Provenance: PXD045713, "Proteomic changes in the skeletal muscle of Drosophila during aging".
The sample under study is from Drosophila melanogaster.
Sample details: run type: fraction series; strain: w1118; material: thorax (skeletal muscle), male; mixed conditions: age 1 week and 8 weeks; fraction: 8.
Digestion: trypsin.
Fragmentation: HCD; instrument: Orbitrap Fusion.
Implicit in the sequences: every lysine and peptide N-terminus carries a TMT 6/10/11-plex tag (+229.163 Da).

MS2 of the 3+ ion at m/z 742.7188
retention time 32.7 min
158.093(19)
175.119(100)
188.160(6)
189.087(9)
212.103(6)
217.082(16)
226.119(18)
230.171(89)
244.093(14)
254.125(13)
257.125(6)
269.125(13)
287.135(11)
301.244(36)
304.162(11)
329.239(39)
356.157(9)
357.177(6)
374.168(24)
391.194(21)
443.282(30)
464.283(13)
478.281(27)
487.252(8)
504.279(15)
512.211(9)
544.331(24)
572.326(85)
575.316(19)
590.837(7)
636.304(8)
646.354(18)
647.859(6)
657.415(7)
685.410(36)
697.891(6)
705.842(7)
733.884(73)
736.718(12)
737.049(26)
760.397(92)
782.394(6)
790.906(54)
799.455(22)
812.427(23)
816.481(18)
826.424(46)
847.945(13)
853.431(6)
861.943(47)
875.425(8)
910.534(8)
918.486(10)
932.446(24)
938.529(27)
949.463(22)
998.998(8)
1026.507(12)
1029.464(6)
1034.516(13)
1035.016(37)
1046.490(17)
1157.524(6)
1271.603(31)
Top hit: VNELNRPQNGDNAALSER 0.99
Molecular formula: C88[13C]4H153N30[15N]O33
Calculated mass: 2225.1352 Da
Mass error: -0.3 ppm
Matched intensity: 86%
Bond coverage: 16 of 17
Protein match: RH45712p (dokb, Q9VU75)
Residues: 2-19
Precursor neutral mass: 2225.135 Da
Interpreted peaks: 158.093 [y1-NH3]; 175.119 [y1]; 189.087 [internal SE-CO]; 217.082 [internal SE]; 226.119 [internal PQ]; 230.171 [whole tag]; 244.093 [internal NE]; 257.125 [internal NAA]; 287.135 [y2-NH3]; 301.244 [a1]; 304.162 [y2]; 329.239 [b1]; 357.177 [internal NEL]; 374.168 [y3-NH3]; 391.194 [y3]; 443.282 [b2]; 478.281 [b6^2+]; 487.252 [y4-NH3]; 504.279 [y4]; 512.211 [internal PQNGD]; 544.331 [a3]; 572.326 [b3]; 575.316 [y5]; 590.837 [b8^2+]; 636.304 [y12^2+]; 646.354 [y6]; 647.859 [b9^2+]; 657.415 [a4]; 685.410 [b4]; 705.842 [y13-NH3^2+]; 733.884 [b11^2+]; 736.718 [precursor-H2O^3+]; 737.049 [precursor-NH3^3+]; 760.397 [y7]; 782.394 [b12-NH3^2+]; 790.906 [b12^2+]; 799.455 [b5]; 826.424 [b13^2+]; 853.431 [b14-NH3^2+]; 861.943 [b14^2+]; 875.425 [y8]; 918.486 [b15^2+]; 932.446 [y9]; 938.529 [b6-NH3]; 949.463 [y17^2+]; 1029.464 [y10-NH3]; 1046.490 [y10]; 1157.524 [y11-NH3]; 1271.603 [y12]